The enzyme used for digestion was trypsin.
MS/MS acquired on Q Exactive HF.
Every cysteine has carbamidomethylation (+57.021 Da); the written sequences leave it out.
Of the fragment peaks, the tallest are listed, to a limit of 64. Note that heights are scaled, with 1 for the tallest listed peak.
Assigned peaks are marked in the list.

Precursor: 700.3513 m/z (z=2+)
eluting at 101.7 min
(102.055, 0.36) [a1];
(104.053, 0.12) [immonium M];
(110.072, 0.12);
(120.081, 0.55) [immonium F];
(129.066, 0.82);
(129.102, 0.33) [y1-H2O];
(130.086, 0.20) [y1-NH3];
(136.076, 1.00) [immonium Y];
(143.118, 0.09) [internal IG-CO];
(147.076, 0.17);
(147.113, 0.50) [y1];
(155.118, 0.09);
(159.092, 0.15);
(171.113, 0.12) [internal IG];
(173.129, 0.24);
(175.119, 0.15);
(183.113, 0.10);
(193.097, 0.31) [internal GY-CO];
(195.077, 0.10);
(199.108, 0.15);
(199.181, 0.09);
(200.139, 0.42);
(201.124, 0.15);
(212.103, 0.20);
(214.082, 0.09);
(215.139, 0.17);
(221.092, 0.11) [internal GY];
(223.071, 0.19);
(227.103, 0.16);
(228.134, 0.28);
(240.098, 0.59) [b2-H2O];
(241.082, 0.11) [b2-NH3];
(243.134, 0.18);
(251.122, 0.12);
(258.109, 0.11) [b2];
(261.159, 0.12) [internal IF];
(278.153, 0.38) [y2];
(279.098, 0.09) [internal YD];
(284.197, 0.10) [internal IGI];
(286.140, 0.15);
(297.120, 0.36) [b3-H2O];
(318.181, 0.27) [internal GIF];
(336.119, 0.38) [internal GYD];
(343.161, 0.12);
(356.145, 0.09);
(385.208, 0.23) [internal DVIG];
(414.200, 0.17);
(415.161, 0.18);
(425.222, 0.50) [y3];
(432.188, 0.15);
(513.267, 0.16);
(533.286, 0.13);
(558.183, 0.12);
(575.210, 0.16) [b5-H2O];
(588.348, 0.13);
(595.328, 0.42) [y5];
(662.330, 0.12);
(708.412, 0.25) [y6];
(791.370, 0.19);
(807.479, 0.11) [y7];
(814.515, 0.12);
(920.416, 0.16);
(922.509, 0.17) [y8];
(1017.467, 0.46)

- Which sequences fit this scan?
  EQGYDVIGIFMK (99%)
Probable second peptide in the scan: NIDAVINIEVPEEELMNR (3+, m/z 700.02): y1 175.119, b2 228.134, b3 343.161, b4 414.200, b5 513.267, y4 533.286, y5 662.330, y6 791.370, y7 920.416, y8 1017.467